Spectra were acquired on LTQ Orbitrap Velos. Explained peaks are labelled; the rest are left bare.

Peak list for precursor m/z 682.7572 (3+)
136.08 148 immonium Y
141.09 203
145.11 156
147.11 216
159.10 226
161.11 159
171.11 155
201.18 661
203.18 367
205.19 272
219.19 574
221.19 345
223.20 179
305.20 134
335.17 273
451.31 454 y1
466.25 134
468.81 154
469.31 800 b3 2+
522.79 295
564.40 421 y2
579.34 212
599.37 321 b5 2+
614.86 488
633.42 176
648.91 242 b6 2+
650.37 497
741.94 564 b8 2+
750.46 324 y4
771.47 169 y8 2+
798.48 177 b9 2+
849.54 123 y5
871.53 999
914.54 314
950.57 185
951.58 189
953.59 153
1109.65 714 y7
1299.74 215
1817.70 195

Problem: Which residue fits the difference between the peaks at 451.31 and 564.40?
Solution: Peak-to-peak difference 113.09; matches leucine or isoleucine (L/I), residue mass 113.08.

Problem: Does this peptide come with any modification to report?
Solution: Yes. Mods: an iTRAQ 8-plex tag on the N-terminus, an iTRAQ 8-plex tag on K3 and an iTRAQ 8-plex tag on K10.

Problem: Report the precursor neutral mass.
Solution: 2045.250 Da; that is (m/z − 1.00728) times 3.

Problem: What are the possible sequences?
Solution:
- [iTRAQ8plex]-SLK[iTRAQ8plex]PYVADIK[iTRAQ8plex] (prob. 0.99)

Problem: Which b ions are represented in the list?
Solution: b3, b5, b6, b8 and b9.

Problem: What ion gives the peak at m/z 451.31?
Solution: m/z 451.31 is assigned as y1, that is, the last residue (K), charge 1+.

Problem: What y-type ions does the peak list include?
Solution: y1, y2, y4, y5, y7 and y8.